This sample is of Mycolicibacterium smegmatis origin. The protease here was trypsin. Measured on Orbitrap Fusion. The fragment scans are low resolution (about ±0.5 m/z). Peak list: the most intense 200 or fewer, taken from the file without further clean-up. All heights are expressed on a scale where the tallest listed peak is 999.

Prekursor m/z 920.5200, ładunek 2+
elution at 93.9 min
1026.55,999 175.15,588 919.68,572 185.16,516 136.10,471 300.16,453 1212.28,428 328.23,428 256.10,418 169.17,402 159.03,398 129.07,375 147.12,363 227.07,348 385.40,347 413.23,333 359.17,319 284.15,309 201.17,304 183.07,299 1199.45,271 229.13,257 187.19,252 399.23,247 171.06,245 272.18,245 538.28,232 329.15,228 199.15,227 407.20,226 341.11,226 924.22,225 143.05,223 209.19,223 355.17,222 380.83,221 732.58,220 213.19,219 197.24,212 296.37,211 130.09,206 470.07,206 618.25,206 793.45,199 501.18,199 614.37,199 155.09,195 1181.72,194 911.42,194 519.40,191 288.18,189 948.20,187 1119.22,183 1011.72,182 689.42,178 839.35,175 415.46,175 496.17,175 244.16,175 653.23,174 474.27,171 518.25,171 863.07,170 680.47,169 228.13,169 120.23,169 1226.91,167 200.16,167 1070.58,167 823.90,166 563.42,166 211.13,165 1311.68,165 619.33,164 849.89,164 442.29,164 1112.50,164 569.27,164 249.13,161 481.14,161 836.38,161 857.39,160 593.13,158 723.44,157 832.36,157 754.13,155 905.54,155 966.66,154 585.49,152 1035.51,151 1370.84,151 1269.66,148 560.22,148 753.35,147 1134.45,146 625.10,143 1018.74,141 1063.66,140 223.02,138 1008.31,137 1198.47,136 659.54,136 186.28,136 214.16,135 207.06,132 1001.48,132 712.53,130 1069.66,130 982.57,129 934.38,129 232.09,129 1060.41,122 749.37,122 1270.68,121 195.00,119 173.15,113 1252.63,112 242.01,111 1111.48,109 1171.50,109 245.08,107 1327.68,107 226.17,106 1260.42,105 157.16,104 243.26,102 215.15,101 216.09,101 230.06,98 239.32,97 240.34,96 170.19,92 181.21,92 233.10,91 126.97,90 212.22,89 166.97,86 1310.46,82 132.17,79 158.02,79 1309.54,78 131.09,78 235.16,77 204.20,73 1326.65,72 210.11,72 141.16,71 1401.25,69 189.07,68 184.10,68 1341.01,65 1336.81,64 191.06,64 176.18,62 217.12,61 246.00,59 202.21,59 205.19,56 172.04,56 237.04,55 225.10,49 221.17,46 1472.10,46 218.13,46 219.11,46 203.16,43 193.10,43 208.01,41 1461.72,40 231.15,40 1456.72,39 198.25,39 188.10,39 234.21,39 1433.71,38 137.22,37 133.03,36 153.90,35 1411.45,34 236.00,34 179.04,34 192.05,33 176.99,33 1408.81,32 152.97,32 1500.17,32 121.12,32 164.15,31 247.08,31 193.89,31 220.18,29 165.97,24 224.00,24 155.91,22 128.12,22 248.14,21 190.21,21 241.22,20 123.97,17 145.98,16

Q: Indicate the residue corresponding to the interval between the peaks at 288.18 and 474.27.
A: Delta = 186.09; match: tryptophan (W) (residue mass 186.08).

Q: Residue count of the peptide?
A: Residues: 18.

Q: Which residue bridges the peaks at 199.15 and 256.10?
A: Gap 56.95: glycine (G), residue mass 57.02.

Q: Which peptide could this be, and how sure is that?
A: VVGITGSSLPPSSALWLR (confidence 99%)

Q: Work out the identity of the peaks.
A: y1 at 175.15; y2 at 288.18; y3 at 474.27; y7 at 832.36; y9 at 1026.55; y13 at 1370.84; b2 at 199.15; b3 at 256.10; b7 at 614.37; y1-18 at 157.16; b2-18 at 181.21; a2 at 171.06; a5 at 442.29; immonium W at 159.03

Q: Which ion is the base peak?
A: m/z 1026.55 is labelled y9, which refers to the last 9 residues (PPSSALWLR), charge 1+.

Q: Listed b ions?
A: b2, b3 and b7.

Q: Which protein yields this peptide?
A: Acetoacetyl-CoA synthase (MSMEG_6024, A0R511), residues 379 to 396.